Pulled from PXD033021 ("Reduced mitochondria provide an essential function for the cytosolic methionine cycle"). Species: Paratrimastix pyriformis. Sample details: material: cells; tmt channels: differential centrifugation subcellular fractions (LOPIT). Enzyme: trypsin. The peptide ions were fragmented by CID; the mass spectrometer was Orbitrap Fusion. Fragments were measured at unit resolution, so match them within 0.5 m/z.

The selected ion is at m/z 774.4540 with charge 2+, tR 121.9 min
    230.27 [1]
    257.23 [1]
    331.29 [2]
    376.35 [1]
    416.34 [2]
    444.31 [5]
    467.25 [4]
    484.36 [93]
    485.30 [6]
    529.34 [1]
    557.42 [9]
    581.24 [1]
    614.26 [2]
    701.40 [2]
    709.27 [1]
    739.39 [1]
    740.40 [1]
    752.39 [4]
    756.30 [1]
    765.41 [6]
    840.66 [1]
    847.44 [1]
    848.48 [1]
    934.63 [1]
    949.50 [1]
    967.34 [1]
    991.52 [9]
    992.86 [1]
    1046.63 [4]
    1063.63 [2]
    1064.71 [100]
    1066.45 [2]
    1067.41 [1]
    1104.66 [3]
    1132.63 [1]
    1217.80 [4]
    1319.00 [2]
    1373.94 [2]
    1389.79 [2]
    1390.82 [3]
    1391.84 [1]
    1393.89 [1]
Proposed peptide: [TMT6plex]-TLIGSFTDPIVR, probability 0.99
Modifications: a TMT 6/10/11-plex tag on the N-terminus; Intensity explained: 86%; Cleavages seen: 6 of 11; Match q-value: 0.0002; Protein match: CDK5 regulatory subunit-associated protein 3 (PAPYR_170, A0ABQ8UWW2); Position in protein: 101-112; Organism: Paratrimastix pyriformis; Precursor neutral mass: 1546.893 Da; Order taken from the database: G4-S5, F6-D8, P9-V11
Marked peaks: 484.36 is y4; 991.52 is y9; 1104.66 is y10; 1217.80 is y11; 331.29 is b1; 444.31 is b2; 557.42 is b3; 701.40 is b5; 1064.71 is b8; 1373.94 is b11; 467.25 is y4-NH3; 1046.63 is b8-H2O; 416.34 is a2; 765.41 is prec-H2O^2; 485.30 is y4 13C